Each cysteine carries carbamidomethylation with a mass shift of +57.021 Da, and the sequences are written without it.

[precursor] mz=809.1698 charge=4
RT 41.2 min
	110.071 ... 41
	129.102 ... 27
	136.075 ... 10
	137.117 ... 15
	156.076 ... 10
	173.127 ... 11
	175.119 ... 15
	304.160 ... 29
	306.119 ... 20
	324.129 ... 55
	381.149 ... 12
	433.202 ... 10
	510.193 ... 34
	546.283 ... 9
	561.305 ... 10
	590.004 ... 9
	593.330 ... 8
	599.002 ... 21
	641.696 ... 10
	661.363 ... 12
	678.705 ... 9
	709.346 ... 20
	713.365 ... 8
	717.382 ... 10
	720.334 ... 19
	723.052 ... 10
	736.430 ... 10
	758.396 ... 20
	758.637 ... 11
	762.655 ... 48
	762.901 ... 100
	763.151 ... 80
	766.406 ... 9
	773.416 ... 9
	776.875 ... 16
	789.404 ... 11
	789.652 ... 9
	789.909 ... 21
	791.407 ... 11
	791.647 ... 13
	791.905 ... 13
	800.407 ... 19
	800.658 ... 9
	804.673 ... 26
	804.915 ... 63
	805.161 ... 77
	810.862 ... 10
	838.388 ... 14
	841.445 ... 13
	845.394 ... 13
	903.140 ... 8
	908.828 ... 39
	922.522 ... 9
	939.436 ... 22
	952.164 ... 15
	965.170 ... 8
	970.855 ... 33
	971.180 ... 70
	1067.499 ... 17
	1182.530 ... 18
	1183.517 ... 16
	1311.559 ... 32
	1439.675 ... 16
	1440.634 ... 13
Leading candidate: ADHGEPIGRGTKVILHLKEDQTEYLEER
Reliability: confident, 99%
Other contenders: none close
Modified residues: none
Theoretical neutral mass: 3232.6477 Da
Error: +0.8 ppm
Intensity explained: 70%
Backbone bonds with an ion: 19 of 27
Measured neutral mass: 3232.650 Da
Order not shown by the fragments: P6-I7, G8-L15
Annotated peaks: [(110.07, "immonium H"), (136.08, "immonium Y"), (175.12, "y1"), (304.16, "y2"), (306.12, "b3-H2O"), (324.13, "b3"), (381.15, "b4"), (433.20, "y3"), (510.19, "b5"), (546.28, "y4"), (561.31, "b16 3+"), (599.00, "b17 3+"), (641.70, "b18 3+"), (709.35, "y5"), (720.33, "b7"), (723.05, "b20 3+"), (762.66, "y26 4+"), (762.90, "y26 4+ M+1"), (763.15, "y26 4+ M+2"), (776.88, "y12 2+"), (791.41, "y27 4+"), (804.67, "p-H2O 4+"), (804.92, "p-NH3 4+"), (805.16, "p-NH3 4+ M+1"), (838.39, "y6"), (841.45, "b16 2+"), (845.39, "y13 2+"), (908.83, "y23 3+"), (939.44, "y7"), (970.86, "y25 3+"), (1067.50, "y8"), (1182.53, "y9"), (1311.56, "y10"), (1439.68, "y11")]

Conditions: Origin (species): Homo sapiens. enzyme=trypsin. How were the ions fragmented? By HCD.